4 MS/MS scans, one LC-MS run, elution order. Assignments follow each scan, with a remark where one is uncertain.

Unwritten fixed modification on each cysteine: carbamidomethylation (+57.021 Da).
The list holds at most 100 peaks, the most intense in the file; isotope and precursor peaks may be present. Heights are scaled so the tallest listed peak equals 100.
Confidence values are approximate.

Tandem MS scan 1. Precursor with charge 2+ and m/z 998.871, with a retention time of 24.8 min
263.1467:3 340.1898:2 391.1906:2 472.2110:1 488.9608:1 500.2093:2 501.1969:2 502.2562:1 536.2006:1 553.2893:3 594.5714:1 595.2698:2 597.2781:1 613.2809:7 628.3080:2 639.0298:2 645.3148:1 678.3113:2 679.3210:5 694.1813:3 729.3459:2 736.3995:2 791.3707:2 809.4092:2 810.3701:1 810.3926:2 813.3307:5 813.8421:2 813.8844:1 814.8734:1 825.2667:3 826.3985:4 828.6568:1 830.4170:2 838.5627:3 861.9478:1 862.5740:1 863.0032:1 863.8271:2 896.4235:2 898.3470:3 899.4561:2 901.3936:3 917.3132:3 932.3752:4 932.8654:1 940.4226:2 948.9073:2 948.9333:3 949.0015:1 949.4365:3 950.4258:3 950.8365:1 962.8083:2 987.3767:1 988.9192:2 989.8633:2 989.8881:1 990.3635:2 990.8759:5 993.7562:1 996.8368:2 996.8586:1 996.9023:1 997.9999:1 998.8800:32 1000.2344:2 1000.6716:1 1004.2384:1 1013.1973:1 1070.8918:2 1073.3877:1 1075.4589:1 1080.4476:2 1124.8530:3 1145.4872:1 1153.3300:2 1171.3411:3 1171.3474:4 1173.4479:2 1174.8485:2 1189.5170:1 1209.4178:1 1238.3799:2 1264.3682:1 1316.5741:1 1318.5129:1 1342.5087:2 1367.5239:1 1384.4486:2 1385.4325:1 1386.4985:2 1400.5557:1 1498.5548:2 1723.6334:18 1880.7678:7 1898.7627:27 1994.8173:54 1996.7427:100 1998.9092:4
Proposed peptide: DSAPELNVS[Phospho]SSET[Phospho]EEDK
Conf.: outside chance
Other contenders: DSAPELNVS[Phospho]SS[Phospho]ETEEDK [outside chance]; DSAPELNVSS[Phospho]SET[Phospho]EEDK [outside chance]; DSAPELNVSS[Phospho]S[Phospho]ETEEDK [outside chance]
The peaks do not settle the modification site.
Peak identities, taking the likeliest candidate: 595.27 = b6-H2O, 613.28 = b6, 813.33 = y14-H3PO4++, 826.40 = b8, 917.31 = y7, 989.86 = prec-H2O++, 990.36 = prec-H2O++ 13C, 1153.33 = y9-H2O, 1171.34 = y9, 1384.45 = y11, 1723.63 = y14

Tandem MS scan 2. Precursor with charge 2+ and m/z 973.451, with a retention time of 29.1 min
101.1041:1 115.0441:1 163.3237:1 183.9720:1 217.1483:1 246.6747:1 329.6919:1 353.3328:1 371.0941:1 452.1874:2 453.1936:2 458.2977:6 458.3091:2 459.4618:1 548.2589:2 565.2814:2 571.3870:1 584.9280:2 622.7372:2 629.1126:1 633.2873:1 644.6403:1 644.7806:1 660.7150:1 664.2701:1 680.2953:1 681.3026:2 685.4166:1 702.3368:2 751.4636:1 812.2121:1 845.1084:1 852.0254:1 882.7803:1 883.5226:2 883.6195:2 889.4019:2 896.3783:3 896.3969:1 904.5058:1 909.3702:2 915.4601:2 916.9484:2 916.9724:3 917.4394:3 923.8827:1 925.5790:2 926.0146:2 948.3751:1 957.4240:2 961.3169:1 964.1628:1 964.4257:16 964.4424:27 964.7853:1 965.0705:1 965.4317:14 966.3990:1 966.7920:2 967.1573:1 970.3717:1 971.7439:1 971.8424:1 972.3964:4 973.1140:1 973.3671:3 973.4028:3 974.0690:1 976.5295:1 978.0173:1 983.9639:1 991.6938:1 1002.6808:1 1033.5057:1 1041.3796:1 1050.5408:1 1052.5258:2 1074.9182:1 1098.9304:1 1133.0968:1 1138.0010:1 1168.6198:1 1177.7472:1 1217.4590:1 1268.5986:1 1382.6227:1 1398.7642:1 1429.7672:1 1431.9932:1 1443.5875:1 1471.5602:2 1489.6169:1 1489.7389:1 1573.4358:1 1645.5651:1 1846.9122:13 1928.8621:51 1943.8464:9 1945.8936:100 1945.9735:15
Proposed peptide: QEGHLDSES[Phospho]PTNIPLTK
Conf.: secure
Calculated monoisotopic mass: 1944.8830 Da
Peak identities: 452.19 = b4, 458.30 = y4, 565.28 = b5, 571.39 = y5, 622.74 = b11-NH3++, 680.30 = b6, 685.42 = y6, 883.52 = y8, 896.38 = b8, 964.44 = prec-H2O++, 1033.51 = y9-NH3, 1050.54 = y9, 1168.62 = y11-H3PO4, 1471.56 = b13-NH3, 1945.89 = prec

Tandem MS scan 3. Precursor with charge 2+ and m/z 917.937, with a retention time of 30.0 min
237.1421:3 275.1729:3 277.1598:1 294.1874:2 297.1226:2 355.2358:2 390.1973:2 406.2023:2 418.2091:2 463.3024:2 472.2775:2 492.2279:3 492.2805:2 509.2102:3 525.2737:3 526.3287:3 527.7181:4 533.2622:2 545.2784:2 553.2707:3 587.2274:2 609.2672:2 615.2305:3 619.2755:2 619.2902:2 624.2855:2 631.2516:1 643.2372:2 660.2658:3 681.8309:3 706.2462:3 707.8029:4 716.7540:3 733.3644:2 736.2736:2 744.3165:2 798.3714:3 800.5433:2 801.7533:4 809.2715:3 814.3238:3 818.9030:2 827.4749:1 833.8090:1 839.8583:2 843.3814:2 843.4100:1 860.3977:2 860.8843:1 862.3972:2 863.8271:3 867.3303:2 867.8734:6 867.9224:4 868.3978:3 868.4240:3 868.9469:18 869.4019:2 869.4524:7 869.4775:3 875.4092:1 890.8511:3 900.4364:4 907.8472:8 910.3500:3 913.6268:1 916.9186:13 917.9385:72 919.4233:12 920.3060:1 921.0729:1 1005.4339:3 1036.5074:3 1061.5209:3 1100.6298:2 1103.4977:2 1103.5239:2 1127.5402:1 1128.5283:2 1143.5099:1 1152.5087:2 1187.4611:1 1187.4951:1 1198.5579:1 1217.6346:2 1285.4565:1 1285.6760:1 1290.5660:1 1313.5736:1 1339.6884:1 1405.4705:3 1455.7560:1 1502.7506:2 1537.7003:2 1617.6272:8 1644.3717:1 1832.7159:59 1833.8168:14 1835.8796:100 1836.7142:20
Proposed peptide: HVILS[Phospho]GSTEVISNEGGR
Conf.: uncertain
Other contenders: HVILSGS[Phospho]TEVISNEGGR [outside chance]
The peaks do not settle the modification site.
Peak identities, taking the likeliest candidate: 418.21 = y4, 463.30 = b4, 619.28 = y6, 868.95 = prec-H3PO4++, 869.45 = prec-H3PO4++ 13C, 875.41 = b8, 917.94 = prec++, 1061.52 = y10, 1103.52 = b10

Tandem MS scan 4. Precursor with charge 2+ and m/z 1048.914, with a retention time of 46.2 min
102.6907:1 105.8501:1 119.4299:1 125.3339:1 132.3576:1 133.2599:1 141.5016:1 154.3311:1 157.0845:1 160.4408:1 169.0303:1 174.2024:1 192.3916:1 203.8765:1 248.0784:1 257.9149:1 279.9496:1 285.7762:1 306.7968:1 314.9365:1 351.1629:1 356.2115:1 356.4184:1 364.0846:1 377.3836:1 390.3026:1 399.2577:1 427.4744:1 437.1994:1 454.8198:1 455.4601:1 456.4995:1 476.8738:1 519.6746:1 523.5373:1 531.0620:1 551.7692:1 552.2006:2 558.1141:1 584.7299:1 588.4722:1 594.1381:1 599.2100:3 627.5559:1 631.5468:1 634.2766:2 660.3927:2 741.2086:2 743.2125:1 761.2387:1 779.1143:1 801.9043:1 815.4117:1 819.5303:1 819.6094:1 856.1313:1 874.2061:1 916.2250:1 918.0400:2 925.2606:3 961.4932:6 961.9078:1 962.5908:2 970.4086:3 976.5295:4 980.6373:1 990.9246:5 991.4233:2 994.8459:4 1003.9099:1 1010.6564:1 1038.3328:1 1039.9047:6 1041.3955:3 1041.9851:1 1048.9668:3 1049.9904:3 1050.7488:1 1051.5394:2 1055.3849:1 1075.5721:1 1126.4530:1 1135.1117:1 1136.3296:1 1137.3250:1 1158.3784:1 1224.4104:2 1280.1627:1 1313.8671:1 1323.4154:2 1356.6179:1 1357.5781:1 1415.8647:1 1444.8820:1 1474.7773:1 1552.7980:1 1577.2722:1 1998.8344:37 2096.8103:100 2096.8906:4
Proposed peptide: GTGQS[Phospho]DDS[Phospho]DIWDDTALIK
Conf.: uncertain
Other contenders: GT[Phospho]GQSDDS[Phospho]DIWDDTALIK [outside chance]
The peaks do not settle the modification site.
Peak identities, taking the likeliest candidate: 660.39 = y6, 741.21 = b7, 925.26 = b9-H3PO4, 961.49 = y8, 1038.33 = b10-H3PO4, 1039.90 = prec-H2O++, 1136.33 = b10, 1137.33 = b10 13C, 1224.41 = b11-H3PO4, 1356.62 = y11, 2096.81 = prec

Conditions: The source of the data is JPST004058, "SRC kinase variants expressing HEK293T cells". Material from Homo sapiens was analysed. Enzyme used for proteolysis: trypsin.